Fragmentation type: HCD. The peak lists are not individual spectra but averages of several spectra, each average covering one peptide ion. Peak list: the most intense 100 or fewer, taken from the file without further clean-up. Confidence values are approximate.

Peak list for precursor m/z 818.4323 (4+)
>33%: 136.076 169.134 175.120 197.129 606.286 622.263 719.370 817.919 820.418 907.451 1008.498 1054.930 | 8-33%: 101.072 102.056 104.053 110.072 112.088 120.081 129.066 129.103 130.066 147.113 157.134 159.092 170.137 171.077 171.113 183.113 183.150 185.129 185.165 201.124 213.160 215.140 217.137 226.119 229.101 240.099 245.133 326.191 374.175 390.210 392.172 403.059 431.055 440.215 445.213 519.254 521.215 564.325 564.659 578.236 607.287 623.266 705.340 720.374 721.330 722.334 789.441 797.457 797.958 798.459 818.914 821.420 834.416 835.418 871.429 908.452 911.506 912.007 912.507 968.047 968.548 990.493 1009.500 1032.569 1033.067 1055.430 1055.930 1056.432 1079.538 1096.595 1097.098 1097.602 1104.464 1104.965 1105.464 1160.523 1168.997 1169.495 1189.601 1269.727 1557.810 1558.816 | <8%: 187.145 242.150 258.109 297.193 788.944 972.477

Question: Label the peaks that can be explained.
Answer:
m/z 175.120: y1
m/z 390.210: y3
m/z 519.254: y4
m/z 606.286: y5
m/z 719.370: y6
m/z 820.418: y7
m/z 907.451: y8
m/z 1008.498: y9
m/z 1079.538: y10
m/z 245.133: b2
m/z 374.175: b3
m/z 445.213: b4
m/z 1269.727: b11
m/z 797.457: b14 2+
m/z 564.325: b15 3+
m/z 911.506: b16 2+
m/z 968.047: b17 2+
m/z 1032.569: b18 2+
m/z 1096.595: b19 2+
m/z 990.493: y9-H2O
m/z 788.944: b14-NH3 2+
m/z 217.137: a2
m/z 101.072: imm(Q)
m/z 102.056: imm(E)
m/z 104.053: imm(M)
m/z 112.088: imm(R-NH3)
m/z 564.659: b15 3+ iso1
m/z 607.287: y5 iso1
m/z 720.374: y6 iso1
m/z 789.441: b14-NH3 2+ iso1
m/z 797.958: b14 2+ iso1
m/z 798.459: b14 2+ iso2
m/z 821.420: y7 iso1
m/z 908.452: y8 iso1
m/z 912.007: b16 2+ iso1
m/z 912.507: b16 2+ iso2
m/z 968.548: b17 2+ iso1
m/z 1009.500: y9 iso1
m/z 1033.067: b18 2+ iso1
m/z 1097.098: b19 2+ iso1
m/z 1097.602: b19 2+ iso2

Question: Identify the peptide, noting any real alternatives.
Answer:
1. LMEALDKINKLPLNPMIEQATSTLSESQR (confident)

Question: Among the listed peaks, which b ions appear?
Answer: b2, b3, b4, b11, b14, b15, b16, b17, b18 and b19.